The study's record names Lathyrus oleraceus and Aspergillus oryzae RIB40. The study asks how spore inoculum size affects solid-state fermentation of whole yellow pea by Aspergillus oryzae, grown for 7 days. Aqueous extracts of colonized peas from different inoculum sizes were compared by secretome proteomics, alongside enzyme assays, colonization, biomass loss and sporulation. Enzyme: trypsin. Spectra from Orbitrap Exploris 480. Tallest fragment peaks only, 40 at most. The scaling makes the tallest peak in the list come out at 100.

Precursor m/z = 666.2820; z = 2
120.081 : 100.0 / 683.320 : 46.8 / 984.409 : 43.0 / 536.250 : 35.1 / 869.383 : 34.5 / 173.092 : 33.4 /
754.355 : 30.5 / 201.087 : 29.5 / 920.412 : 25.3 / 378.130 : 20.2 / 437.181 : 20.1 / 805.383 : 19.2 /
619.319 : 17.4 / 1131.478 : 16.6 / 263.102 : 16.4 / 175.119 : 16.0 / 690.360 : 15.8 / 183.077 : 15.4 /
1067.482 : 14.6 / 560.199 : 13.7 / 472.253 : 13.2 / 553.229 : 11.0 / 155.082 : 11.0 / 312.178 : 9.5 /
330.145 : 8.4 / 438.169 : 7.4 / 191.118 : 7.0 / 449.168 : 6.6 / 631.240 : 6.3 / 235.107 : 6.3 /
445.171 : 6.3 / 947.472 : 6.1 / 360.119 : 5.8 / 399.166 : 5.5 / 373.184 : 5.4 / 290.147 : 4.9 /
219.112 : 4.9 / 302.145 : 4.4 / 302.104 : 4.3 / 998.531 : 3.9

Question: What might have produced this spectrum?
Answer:
* EAFDDAFVM[+15.9949]DR (confidence 99%)

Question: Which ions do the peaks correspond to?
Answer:
  120.081 immonium F
  173.092 a2
  175.119 y1
  183.077 b2-H2O
  191.118 int AF-CO
  201.087 b2
  219.112 int AF
  235.107 int FD-CO
  263.102 int FD
  290.147 y2
  330.145 b3-H2O
  373.184 y3-CH4SO
  378.130 int FDD
  437.181 y3
  445.171 b4-H2O
  449.168 int AFDD
  472.253 y4-CH4SO
  536.250 y4
  560.199 b5-H2O
  619.319 y5-CH4SO
  631.240 b6-H2O
  683.320 y5
  690.360 y6-CH4SO
  754.355 y6
  805.383 y7-CH4SO
  869.383 y7
  920.412 y8-CH4SO
  984.409 y8
  1067.482 y9-CH4SO
  1131.478 y9

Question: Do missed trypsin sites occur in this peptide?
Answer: None were missed.

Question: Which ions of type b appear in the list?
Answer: b2.

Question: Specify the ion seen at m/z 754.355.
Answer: mz=754.355; ion=y6; description=the last 6 residues (AFVMDR), charge 1+